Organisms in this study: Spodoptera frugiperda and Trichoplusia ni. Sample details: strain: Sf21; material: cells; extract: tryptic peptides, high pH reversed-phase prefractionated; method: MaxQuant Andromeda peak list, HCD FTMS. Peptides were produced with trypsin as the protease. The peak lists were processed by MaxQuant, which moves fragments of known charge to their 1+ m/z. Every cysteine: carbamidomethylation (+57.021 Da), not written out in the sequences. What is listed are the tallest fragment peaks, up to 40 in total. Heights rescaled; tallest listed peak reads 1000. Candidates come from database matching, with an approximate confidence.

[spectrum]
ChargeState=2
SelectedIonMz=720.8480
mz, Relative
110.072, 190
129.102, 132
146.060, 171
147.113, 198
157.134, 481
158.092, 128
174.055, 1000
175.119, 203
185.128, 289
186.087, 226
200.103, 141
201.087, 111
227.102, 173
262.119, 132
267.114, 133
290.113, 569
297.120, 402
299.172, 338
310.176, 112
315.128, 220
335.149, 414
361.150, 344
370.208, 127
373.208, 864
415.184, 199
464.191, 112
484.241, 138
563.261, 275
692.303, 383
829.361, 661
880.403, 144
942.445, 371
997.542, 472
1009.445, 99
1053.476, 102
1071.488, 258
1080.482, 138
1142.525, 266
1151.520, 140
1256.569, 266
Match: ALNAELHEVECR (prob. 0.99)
Modified residues: only the fixed ones
Molecular formula: C59H97N19O21S
Monoisotopic mass: 1439.6827 Da
Precursor mass error: -0.9 ppm
Bond coverage: 10 of 11
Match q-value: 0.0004
Order taken from the database: A1-L2
Fragment annotation:
y6 829.36
a2 157.13
y2 335.15
int. NAE-18 297.12
y5 692.30
y7 942.45
b3 299.17
b2 185.13
y4 563.26
y9 1142.53
y10 1256.57
y8 1071.49
int. NA 186.09
int. NAE 315.13
y1 175.12
y6^2+ 415.18
immonium H 110.07
y1-17 158.09
b4 370.21
y3 464.19
int. AE 201.09
y8-18 1053.48